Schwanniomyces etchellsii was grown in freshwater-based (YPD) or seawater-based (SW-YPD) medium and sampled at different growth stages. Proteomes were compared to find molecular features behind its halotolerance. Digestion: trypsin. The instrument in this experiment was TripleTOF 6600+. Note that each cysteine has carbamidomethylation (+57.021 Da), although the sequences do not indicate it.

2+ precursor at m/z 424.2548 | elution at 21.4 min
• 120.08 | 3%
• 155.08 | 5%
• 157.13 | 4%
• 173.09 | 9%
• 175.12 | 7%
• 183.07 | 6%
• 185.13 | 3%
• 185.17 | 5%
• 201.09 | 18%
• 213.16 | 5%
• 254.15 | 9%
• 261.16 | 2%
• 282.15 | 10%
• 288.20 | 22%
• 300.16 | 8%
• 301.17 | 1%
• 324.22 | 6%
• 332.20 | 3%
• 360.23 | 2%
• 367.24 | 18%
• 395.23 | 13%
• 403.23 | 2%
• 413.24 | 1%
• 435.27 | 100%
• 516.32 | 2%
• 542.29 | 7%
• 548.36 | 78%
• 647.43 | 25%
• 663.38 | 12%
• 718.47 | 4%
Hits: {"EAVIFLR": "99%"}
Molecular formula: C40H66N10O10
Monoisotopic mass: 846.4963 Da
Error: -1.5 ppm
What each peak is: {"175.12": "y1", "288.20": "y2", "435.27": "y3", "548.36": "y4", "647.43": "y5", "324.22": "y5++", "718.47": "y6", "201.09": "b2", "300.16": "b3", "413.24": "b4", "183.07": "b2-H2O", "282.15": "b3-H2O", "395.23": "b4-H2O", "542.29": "b5-H2O", "173.09": "a2", "185.17": "int. VI-CO", "213.16": "int. VI", "261.16": "int. IF", "120.08": "imm. F"}